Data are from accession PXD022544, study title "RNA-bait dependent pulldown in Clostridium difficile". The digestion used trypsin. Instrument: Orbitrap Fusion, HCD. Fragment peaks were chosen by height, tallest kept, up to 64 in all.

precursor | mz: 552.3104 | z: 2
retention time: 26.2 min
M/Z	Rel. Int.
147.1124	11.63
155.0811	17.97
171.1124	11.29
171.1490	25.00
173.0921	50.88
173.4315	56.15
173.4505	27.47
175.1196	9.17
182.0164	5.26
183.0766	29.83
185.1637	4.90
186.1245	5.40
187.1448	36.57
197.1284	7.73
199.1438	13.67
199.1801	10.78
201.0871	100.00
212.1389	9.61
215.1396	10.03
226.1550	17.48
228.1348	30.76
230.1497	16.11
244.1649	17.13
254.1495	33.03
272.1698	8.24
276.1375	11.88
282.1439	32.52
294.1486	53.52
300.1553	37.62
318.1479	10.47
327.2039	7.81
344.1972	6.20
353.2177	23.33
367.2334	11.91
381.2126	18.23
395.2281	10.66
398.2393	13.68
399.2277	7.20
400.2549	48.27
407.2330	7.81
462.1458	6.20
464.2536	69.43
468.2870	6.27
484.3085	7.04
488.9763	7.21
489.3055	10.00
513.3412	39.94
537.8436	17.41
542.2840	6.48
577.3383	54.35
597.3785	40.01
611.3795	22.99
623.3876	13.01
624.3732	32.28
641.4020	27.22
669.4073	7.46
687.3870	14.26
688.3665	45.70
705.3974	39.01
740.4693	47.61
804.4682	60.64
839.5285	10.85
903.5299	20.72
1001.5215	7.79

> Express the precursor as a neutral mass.
Computed: 1102.606 Da. Method: (m/z − 1.00728) × 2.

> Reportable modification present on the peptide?
Yes. Reportable: oxidation on M9.

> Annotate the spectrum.
  147.1124 y1+
  171.1124 AV internal
  171.1490 VV-CO internal
  173.0921 a2+
  183.0766 b2-H2O+
  199.1438 VV internal
  201.0871 b2+
  228.1348 VQ internal
  230.1497 y2-CH4SO+
  276.1375 y2-H2O+
  282.1439 b3-H2O+
  294.1486 y2+
  300.1553 b3+
  318.1479 GIM(ox) internal
  327.2039 VVQ internal
  381.2126 b4-H2O+
  398.2393 AVVQ internal
  399.2277 b4+
  400.2549 y4-CH4SO+
  407.2330 y3+
  464.2536 y4+
  513.3412 y5-CH4SO+
  577.3383 y5+
  641.4020 y6-CH4SO+
  688.3665 y6-NH3+
  705.3974 y6+
  740.4693 y7-CH4SO+
  804.4682 y7+
  903.5299 y8+

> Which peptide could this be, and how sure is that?
  EAVVQIGIM(ox)K	99%

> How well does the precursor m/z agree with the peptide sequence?
With a calculated m/z of 552.3101, the error comes to +0.6 ppm.

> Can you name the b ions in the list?
b2, b3 and b4.

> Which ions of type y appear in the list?
y1, y2, y3, y4, y5, y6, y7 and y8.